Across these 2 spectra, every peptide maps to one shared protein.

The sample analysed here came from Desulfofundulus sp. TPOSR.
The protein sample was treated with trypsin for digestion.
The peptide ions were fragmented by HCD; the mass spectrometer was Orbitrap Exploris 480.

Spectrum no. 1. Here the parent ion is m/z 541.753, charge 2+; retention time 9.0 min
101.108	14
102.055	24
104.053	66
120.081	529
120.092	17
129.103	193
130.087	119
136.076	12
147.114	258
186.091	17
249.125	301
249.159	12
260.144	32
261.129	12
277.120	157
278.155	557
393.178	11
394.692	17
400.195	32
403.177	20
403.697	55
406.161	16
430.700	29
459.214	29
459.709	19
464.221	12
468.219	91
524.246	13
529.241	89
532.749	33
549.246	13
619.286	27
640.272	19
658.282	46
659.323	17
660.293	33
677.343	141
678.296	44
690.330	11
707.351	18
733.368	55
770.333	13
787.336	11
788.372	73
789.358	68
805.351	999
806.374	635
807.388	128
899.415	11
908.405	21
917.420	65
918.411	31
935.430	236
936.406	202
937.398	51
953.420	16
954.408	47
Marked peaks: 147.114 -> y1 +K | 278.155 -> y2 +M | 393.178 -> y3 +D | 464.221 -> y4 +A | 677.343 -> y6 +GR | 403.697 -> y7^2 +E | 935.430 -> y8 +E | 468.219 -> y8^2 | 277.120 -> b2 +FE | 406.161 -> b3 +E | 619.286 -> b5 +GR | 690.330 -> b6 +A | 805.351 -> b7 +D | 403.177 -> b7^2 | 129.103 -> y1-18 | 130.087 -> y1-17 | 260.144 -> y2-18 | 261.129 -> y2-17 | 788.372 -> y7-18 | 789.358 -> y7-17 | 394.692 -> y7-18^2 | 917.420 -> y8-18 | 918.411 -> y8-17 | 459.214 -> y8-18^2 | 459.709 -> y8-17^2 | 787.336 -> b7-18 | 249.125 -> a2 | 532.749 -> prec-18^2 | 400.195 -> internal GRAD | 101.108 -> Imm-K | 102.055 -> Imm-E | 104.053 -> Imm-M | 120.081 -> Imm-F
Sequence: FEEGRADMK (confidence 99%)

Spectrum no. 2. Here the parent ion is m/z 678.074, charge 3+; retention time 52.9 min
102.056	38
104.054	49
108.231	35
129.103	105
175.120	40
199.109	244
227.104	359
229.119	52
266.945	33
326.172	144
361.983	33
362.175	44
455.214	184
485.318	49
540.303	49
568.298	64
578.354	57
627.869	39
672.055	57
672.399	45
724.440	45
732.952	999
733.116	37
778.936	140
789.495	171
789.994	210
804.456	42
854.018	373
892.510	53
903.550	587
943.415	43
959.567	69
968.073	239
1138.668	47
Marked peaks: 175.120 -> y1 +R | 485.318 -> y8^2 | 578.354 -> y10^2 +GE | 732.952 -> y13^2 +PLV | 789.495 -> y14^2 +I | 854.018 -> y15^2 +E | 903.550 -> y16^2 +V | 968.073 -> y17^2 +E | 227.104 -> b2 +PE | 326.172 -> b3 +V | 455.214 -> b4 +E | 568.298 -> b5 +I | 1138.668 -> y10-17 | 724.440 -> y13-17^2 | 959.567 -> y17-17^2 | 199.109 -> a2 | 540.303 -> a5 | 672.399 -> prec-17^3 | 229.119 -> internal EV | 102.056 -> Imm-E | 789.994 -> y14^2 iso1
Sequence: PEVEIPLVGEVRELALLR (confidence 90%)

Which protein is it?
Pyruvate, phosphate dikinase (SAMN02745219_00017, A0A1M6A5N3, Desulfofundulus thermosubterraneus).

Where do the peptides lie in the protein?
FEEGRADMK (10-18), PEVEIPLVGEVRELALLR (706-723).

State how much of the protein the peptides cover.
27 out of 880 residues (3%).